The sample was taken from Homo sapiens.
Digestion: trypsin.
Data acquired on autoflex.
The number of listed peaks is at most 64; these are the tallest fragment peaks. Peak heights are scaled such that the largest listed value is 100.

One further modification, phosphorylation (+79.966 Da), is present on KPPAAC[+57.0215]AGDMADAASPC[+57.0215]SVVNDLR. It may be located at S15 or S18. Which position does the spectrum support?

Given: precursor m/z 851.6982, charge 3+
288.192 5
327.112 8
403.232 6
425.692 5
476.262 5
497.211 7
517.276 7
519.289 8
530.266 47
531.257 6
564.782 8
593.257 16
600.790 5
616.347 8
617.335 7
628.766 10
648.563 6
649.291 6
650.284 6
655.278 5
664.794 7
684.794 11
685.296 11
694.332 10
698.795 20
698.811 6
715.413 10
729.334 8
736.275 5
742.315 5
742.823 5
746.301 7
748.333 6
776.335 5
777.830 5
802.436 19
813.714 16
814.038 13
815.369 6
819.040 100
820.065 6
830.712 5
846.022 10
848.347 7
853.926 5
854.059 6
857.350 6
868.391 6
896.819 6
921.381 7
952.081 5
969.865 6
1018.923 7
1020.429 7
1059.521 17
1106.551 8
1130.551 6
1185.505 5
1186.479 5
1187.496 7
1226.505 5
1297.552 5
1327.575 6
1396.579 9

Answer: S15 (KPPAAC[+57.0215]AGDMADAAS[+79.9663]PC[+57.0215]SVVNDLR). A modification at S15 accounts for y9 2+ at 530.266, y7 at 802.436 and y9 at 1059.521, whereas one at S18 does not.

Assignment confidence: confident, 99%
Labelled peaks:
* 403.232 = y3
* 517.276 = y4
* 616.347 = y5
* 715.413 = y6
* 802.436 = y7
* 1059.521 = y9
* 530.266 = y9 2+
* 1226.505 = y10
* 1297.552 = y11
* 649.291 = y11 2+
* 684.794 = y12 2+
* 742.315 = y13 2+
* 777.830 = y14 2+
* 868.391 = b9
* 1185.505 = b12
* 593.257 = b12 2+
* 628.766 = b13 2+
* 1327.575 = b14
* 1018.923 = b20 2+
* 564.782 = y10-H3PO4 2+
* 425.692 = b9-H2O 2+
* 655.278 = b14-H2O 2+
* 1396.579 = b15-H3PO4
* 698.811 = b15-H3PO4 2+
* 819.040 = parent-H3PO4 3+
* 846.022 = parent-NH3 3+
* 685.296 = y12 2+ iso1
* 742.823 = y13 2+ iso1